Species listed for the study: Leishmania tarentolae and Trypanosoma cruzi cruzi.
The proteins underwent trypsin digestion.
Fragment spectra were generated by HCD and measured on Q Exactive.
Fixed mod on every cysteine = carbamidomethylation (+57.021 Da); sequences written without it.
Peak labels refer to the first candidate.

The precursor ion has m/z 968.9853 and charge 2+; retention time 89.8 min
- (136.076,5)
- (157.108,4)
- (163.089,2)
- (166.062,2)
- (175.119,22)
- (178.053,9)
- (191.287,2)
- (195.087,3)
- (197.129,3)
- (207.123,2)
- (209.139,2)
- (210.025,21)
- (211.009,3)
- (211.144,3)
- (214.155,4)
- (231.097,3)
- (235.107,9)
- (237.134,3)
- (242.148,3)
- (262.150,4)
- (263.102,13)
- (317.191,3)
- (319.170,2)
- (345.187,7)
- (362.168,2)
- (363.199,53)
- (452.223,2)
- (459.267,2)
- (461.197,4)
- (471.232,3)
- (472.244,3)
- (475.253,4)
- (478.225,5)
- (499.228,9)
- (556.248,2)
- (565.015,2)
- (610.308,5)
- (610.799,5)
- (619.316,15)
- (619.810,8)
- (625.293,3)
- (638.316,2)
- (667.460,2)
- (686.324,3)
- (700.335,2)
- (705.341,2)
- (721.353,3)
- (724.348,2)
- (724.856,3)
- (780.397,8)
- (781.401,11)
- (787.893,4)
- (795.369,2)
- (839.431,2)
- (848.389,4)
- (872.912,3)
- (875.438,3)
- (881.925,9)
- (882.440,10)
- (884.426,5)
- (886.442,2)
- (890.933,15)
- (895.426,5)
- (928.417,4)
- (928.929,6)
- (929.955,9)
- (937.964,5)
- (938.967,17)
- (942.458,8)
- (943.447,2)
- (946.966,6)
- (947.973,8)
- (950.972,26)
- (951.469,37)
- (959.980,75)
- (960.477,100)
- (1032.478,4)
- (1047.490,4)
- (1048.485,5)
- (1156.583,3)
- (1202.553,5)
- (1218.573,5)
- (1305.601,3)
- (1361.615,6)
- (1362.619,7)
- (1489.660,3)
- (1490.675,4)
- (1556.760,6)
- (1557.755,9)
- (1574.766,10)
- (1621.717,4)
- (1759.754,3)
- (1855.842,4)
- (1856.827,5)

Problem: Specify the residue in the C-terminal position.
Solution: Arginine, written R.

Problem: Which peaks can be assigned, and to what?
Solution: 175.119 is y1, 262.150 is y2, 363.199 is y3, 478.225 is y4, 625.293 is y5, 781.401 is y6, 895.426 is y7, 619.316 is y9 2+, 242.148 is b2, 472.244 is b4, 1156.583 is b9, 1574.766 is b12, 787.893 is b12 2+, 881.925 is b14 2+, 157.108 is y1-H2O, 345.187 is y3-H2O, 461.197 is y4-NH3, 610.308 is y9-H2O 2+, 610.799 is y9-NH3 2+, 724.856 is y11-NH3 2+, 839.431 is b7-NH3, 1556.760 is b12-H2O, 1557.755 is b12-NH3, 872.912 is b14-H2O 2+, 214.155 is a2, 959.980 is precursor-H2O 2+, 960.477 is precursor-NH3 2+, 231.097 is int TE

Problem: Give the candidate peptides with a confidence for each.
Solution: QITEIDRWNRFDTSR (prob. 99%)
Another precursor seems to contribute: DFVHGGSIAYPHMQGSGGAHDSYAAAAAR, 3+, precursor 967.78. Ions: 263.102 is b2, 317.191 is y3, 362.168 is b3, 459.267 is y5, 499.228 is b4, 556.248 is b5, 780.397 is y8, 884.426 is b9, 1047.490 is b10, 1361.615 is y15